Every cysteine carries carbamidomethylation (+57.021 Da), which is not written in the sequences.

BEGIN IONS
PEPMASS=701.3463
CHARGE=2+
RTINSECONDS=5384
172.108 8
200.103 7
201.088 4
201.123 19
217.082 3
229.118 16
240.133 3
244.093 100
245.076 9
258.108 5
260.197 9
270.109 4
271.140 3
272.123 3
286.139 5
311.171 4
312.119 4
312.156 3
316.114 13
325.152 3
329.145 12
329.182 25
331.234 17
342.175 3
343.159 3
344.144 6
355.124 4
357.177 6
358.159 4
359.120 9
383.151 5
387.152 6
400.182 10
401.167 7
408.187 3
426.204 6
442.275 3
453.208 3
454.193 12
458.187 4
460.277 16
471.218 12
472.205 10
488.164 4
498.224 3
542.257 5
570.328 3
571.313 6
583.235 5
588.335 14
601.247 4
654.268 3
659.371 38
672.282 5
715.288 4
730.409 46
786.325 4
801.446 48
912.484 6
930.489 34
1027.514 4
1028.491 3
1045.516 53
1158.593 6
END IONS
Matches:
1. AGDLDEAAAQEALK | 0.99
Chemical formula: C58H96N16O24; Monoisotopic mass: 1400.6783 Da; Explained intensity: 87%; Organism: Pseudomonas aeruginosa; Order not shown by the fragments: A1-D3, L13-K14
Assignments: int(AQ-CO) = 172.108, int(AQ) = 200.103, int(EA) = 201.088, int(DL-CO) = 201.123, int(DE-CO) = 217.082, int(DL) = 229.118, b3+ = 244.093, int(DE) = 245.076, int(QE) = 258.108, y2+ = 260.197, int(AAQ) = 271.140, int(EAA) = 272.123, int(GDL) = 286.139, int(DEA) = 316.114, int(AQE) = 329.145, a4+ = 329.182, y3+ = 331.234, int(AAAQ) = 342.175, int(EAAA) = 343.159, int(DLD) = 344.144, b4+ = 357.177, int(LDE) = 358.159, int(DEAA) = 387.152, int(AAQE) = 400.182, int(GDLD) = 401.167, b5-H2O+ = 454.193, y4+ = 460.277, b5+ = 472.205, y5-H2O+ = 570.328, y5-NH3+ = 571.313, b6-H2O+ = 583.235, y5+ = 588.335, b6+ = 601.247, b7-H2O+ = 654.268, y6+ = 659.371, b7+ = 672.282, y7+ = 730.409, y8+ = 801.446, y9-H2O+ = 912.484, y9+ = 930.489, y10-H2O+ = 1027.514, y10-NH3+ = 1028.491, y10+ = 1045.516, y11+ = 1158.593

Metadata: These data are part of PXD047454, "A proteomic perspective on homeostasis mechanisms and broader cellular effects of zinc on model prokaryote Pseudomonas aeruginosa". Derived from Pseudomonas aeruginosa PAO1. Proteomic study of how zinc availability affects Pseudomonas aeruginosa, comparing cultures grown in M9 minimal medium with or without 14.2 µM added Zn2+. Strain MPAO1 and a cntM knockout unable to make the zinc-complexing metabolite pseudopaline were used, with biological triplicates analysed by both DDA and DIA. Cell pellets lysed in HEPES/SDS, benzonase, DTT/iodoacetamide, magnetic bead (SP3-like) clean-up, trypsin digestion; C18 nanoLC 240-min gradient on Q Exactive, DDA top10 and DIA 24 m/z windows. The sample: material: cells; medium: M9 minimal medium; time: 16 h (mid-log phase). Protease: trypsin. The measurements were made on Q Exactive.